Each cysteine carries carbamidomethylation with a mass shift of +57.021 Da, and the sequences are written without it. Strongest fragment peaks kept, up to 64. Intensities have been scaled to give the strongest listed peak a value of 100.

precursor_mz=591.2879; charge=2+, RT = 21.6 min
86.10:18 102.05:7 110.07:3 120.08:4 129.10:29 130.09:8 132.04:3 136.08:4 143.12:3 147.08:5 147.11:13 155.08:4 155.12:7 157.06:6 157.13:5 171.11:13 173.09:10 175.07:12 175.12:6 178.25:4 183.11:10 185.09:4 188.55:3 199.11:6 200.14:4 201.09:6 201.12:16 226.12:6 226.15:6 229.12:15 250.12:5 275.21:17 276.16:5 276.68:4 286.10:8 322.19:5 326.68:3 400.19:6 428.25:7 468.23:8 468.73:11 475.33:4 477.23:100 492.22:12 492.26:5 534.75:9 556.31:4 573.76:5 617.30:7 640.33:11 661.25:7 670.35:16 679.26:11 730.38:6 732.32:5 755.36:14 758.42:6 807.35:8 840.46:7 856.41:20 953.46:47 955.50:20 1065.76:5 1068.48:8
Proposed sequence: LDPTDYSDKK (confident, 99%)
Mods: none | Monoisotopic mass: 1180.5612 Da | Backbone bonds with an ion: 7 of 9 | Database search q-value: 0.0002 | Observed mass: 1180.561 Da | Residues whose order the peaks leave open: Y6-D8
Identified fragments: 86.10: imm L/I; 129.10: y1-H2O; 130.09: y1-NH3; 136.08: imm Y; 147.11: y1; 171.11: int(PT-CO); 199.11: int(PT); 201.12: a2; 229.12: b2; 275.21: y2; 468.23: y8-H2O++; 477.23: y8++; 534.75: y9++; 640.33: y5; 679.26: int(PTDYSD); 755.36: y6; 856.41: y7; 953.46: y8; 1068.48: y9

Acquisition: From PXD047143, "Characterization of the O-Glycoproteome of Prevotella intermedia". In terms of species, the sample is from Prevotella intermedia ATCC 25611 = DSM 20706. Protein digestion was performed with trypsin. Recorded on Orbitrap Fusion Lumos.